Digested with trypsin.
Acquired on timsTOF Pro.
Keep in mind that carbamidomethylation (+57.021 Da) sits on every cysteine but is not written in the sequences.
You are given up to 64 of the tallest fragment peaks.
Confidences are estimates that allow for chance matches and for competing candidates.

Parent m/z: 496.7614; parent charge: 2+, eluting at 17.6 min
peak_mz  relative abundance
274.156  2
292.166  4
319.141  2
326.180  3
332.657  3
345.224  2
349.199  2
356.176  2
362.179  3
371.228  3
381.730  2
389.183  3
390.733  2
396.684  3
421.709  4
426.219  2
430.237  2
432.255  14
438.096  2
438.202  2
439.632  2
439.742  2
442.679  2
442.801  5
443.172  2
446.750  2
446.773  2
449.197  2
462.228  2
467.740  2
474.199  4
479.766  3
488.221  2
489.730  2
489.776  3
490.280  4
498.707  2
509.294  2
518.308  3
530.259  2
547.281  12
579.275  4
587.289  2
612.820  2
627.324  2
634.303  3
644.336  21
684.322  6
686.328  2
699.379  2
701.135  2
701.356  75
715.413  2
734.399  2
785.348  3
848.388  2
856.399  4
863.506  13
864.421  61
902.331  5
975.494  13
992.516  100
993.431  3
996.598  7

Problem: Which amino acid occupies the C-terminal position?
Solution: Arginine (R)

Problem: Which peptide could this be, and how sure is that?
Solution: KYGPDSIGR (confident)

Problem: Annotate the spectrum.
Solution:
345.224,y3
432.255,y4
547.281,y5
644.336,y6
701.356,y7
864.421,y8
292.166,b2
530.259,y5-NH3
274.156,b2-H2O
992.516,prec

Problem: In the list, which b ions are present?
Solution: b2.

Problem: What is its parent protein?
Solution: Uncharacterized protein CC_0952 (CC_0952, Q45979), residues 29 to 37.